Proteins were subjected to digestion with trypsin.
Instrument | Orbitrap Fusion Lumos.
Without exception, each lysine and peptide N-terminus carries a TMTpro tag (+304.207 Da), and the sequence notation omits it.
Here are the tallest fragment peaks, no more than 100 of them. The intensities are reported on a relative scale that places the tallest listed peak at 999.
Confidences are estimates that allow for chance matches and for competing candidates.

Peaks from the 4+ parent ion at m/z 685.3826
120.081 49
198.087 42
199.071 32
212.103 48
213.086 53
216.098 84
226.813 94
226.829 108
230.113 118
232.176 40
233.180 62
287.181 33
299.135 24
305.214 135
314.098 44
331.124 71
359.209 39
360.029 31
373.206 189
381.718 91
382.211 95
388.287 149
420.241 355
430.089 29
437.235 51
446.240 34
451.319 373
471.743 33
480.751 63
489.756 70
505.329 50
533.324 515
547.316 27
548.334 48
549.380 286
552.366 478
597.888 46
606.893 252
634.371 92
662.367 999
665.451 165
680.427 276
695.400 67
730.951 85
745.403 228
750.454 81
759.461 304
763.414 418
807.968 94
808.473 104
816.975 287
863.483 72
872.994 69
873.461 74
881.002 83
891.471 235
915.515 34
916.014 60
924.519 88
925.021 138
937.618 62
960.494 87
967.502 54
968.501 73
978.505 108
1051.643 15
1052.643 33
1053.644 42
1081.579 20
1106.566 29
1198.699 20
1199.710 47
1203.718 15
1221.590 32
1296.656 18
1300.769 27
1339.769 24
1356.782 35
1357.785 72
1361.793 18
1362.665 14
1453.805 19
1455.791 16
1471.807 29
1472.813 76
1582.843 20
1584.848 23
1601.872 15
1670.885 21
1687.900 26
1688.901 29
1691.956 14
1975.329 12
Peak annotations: 451.32 (y(1)), 552.37 (y(2)), 665.45 (y(3)), 549.38 (y(4)++), 606.89 (y(5)++), 680.43 (y(6)++), 730.95 (y(7)++), 759.46 (y(8)++), 816.98 (y(9)++), 881.00 (y(10)++), 924.52 (y(11)++), 420.24 (b(1)), 533.32 (b(2)), 662.37 (b(3)), 763.41 (b(4)), 891.47 (b(5)), 978.51 (b(6)), 1106.57 (b(7)), 1221.59 (b(8)), 597.89 (y(5)-H2O++), 750.45 (y(8)-H2O++), 807.97 (y(9)-H2O++), 915.52 (y(11)-H2O++), 916.01 (y(11)-NH3++), 745.40 (b(4)-H2O), 873.46 (b(5)-H2O), 960.49 (b(6)-H2O), 505.33 (a(2)), 634.37 (a(3)), 863.48 (a(5)), 198.09 (internal-QS-H2O), 212.10 (internal-TQ-H2O), 216.10 (internal-QS), 230.11 (internal-TQ), 331.12 (internal-SQD), 548.33 (internal-DK), 695.40 (internal-FDK), 120.08 (immonium F), 305.21 (tag ion), 808.47 (y(9)-H2O++ 13C), 925.02 (y(11)++ 13C)
Candidate peptides: {"DLETQSQDGTFDKLTK": "firm, 99%"}
Calculated mass: 2737.4956 Da
Error: +2.1 ppm
Intensity explained: 75%
Cleavages seen: 15 of 15
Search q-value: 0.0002
Order taken from the database: none